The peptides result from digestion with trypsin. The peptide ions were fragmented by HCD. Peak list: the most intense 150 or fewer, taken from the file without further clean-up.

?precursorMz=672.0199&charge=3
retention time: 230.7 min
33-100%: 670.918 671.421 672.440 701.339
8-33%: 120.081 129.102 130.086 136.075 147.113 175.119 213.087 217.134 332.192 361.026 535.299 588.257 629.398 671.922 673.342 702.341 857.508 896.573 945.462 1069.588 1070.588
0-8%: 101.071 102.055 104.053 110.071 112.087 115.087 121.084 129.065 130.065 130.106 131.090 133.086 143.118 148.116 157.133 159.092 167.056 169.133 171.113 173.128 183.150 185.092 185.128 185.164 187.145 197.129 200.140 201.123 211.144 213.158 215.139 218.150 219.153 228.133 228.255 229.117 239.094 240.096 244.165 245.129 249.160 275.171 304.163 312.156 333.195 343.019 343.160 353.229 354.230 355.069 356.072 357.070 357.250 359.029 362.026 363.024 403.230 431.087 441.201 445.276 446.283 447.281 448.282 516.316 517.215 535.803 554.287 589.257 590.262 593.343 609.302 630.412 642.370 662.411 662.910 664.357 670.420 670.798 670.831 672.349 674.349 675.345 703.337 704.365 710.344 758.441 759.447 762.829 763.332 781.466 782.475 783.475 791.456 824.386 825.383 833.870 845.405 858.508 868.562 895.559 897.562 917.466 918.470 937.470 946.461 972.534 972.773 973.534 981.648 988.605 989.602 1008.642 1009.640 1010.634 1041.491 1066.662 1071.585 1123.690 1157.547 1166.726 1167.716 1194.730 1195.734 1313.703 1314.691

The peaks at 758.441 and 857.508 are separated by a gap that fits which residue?
Observed difference: 99.067. Matching residue: valine (V). Residue mass: 99.068.

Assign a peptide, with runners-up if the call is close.
DRNMAIPFPDVELIVER (confidence 0.99)

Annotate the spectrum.
E immonium 102.055
M immonium 104.053
R-NH3 immonium 112.087
F immonium 120.081
F immonium+i 121.084
y1 175.119
y2 304.163
internal PDV 312.156
y3 403.230
internal PDVE 441.201
y4 516.316
b4 517.215
y9(2+) 535.299
y9(2+)+i 535.803
b5 588.257
b5+i 589.257
y5 629.398
a6 673.342
a6+i 674.349
b6 701.339
b6+i 702.341
y6 758.441
y6+i 759.447
y7 857.508
y7+i 858.508
a8 917.466
a8+i 918.470
b8 945.462
b8+i 946.461
y8 972.534
y8+i 973.534
y9 1069.588
y9+i 1070.588
y9+2i 1071.585
b10 1157.547
y11 1313.703

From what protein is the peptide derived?
WD repeat-containing protein 64 (WDR64, B1ANS9), residues 616 to 632.

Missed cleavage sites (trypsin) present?
1, C-terminal to R2.

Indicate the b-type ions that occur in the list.
b4, b5, b6, b8 and b10.

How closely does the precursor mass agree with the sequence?
The calculated value is m/z 672.0191, and the resulting error is +1.3 ppm.